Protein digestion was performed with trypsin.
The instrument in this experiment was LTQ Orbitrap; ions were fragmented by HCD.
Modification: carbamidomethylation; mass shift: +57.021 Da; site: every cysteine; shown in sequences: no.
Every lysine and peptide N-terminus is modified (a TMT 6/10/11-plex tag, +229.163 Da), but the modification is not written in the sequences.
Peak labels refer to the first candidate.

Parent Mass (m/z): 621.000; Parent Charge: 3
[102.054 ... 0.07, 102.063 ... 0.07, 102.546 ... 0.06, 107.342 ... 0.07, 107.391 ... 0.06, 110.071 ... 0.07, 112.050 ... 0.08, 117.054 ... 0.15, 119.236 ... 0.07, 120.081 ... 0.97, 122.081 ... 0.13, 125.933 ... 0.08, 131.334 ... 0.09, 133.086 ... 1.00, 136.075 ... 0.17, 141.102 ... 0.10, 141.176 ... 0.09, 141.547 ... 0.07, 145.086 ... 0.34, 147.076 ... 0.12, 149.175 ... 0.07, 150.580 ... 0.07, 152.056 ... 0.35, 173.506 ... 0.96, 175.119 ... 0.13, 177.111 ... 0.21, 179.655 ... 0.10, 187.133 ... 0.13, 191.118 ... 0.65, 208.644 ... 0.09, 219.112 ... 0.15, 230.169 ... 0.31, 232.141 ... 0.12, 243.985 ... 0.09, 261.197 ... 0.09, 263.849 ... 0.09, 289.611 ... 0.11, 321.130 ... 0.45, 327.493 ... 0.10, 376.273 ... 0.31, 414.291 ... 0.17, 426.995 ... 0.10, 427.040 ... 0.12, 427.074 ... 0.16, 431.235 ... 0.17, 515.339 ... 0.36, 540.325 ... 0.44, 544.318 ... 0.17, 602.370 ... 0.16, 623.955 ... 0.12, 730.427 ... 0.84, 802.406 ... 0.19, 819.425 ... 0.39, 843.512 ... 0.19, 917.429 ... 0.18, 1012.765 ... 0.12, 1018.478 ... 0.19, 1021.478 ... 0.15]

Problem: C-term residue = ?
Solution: Residue: arginine (R).

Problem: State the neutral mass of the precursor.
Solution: It is 1859.978 Da, since (m/z − 1.00728) × 3 gives that value.

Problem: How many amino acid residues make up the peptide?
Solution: 15 amino acid residues.

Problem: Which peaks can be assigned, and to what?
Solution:
175.119 → y1 +R
232.141 → y2 +G
431.235 → y4 +AQ
544.318 → y5 +L
802.406 → y7 +EE
917.429 → y8 +D
1018.478 → y9 +T
414.291 → b2 +AL
515.339 → b3 +T
602.370 → b4 +S
730.427 → b5 +Q
843.512 → b6 +L
102.054 → E immonium
230.169 → whole tag

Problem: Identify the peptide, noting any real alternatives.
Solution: ALTSQLTDEELAQGR (very high)

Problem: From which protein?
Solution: NAD-dependent malic enzyme, mitochondrial (ME2, P23368), residues 497 to 511.

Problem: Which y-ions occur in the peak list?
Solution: y1, y2, y4, y5, y7, y8 and y9.

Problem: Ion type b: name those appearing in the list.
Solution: b2, b3, b4, b5 and b6.

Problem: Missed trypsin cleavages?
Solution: Zero.